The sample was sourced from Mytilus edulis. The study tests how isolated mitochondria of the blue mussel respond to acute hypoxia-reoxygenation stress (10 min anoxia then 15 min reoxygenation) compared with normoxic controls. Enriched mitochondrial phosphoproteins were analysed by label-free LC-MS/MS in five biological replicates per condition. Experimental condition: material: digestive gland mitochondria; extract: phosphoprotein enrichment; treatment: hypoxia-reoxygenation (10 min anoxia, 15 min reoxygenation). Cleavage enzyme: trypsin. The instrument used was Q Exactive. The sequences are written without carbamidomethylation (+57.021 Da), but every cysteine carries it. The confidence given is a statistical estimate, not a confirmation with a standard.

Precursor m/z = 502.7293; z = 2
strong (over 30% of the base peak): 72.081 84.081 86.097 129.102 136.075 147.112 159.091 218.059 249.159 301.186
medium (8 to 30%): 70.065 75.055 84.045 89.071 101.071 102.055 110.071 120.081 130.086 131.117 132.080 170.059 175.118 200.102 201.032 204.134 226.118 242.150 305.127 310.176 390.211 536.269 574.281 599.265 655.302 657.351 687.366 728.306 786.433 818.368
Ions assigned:
  84.045 imm. E-18
  84.081 imm. K-17
  86.097 imm. L/I
  102.055 imm. E
  129.102 y1-18
  130.086 y1-17
  136.075 imm. Y
  147.112 y1
  249.159 a2
  310.176 y2
  599.265 y5
  728.306 y6
Proposed sequence: YLESDSYK
Conf.: highly likely, 90%
Modifications: none; Chemical formula: C45H65N9O17; Calculated monoisotopic mass: 1003.4498 Da; Precursor error: -5.8 ppm; Matched intensity: 40%; Backbone bonds with an ion: 4 of 7; Neutral mass: 1003.444 Da